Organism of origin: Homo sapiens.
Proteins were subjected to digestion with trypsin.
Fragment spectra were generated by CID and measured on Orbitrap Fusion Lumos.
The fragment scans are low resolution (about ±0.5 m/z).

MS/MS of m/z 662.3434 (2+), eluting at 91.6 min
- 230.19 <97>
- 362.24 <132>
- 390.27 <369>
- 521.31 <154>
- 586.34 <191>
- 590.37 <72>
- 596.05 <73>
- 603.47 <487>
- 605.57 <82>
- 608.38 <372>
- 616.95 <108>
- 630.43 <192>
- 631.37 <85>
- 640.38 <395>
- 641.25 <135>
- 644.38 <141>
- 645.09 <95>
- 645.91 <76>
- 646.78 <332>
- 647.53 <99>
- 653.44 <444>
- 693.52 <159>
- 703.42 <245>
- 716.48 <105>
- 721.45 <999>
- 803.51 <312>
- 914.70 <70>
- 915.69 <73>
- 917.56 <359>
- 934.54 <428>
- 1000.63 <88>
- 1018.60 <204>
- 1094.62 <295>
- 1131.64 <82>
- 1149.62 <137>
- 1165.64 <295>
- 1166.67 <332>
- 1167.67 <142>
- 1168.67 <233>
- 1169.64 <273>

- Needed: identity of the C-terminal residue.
  That is arginine (R).

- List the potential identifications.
  [TMT6plex]-C[Carbamidomethyl]MSIPVTMR
Probability correct: 0.99

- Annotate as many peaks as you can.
  a1: 362.24
b1: 390.27
b2: 521.31
y5-NH3: 586.34
b3-H2O: 590.37
y5: 603.47
b3: 608.38
parent-H2O²⁺: 653.44
b4-H2O: 703.42
y6: 716.48
b4: 721.45
y7: 803.51
b6: 917.56
y8: 934.54
b7-H2O: 1000.63
b7: 1018.60
b8-H2O: 1131.64
b8: 1149.62

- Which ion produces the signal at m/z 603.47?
  The peak at m/z 603.47 is y5: the last 5 residues (PVTMR), charge 1+.

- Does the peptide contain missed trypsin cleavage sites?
  None.

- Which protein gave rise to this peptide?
  Mediator of RNA polymerase II transcription subunit 1 (MED1, Q15648), residues 501 to 509.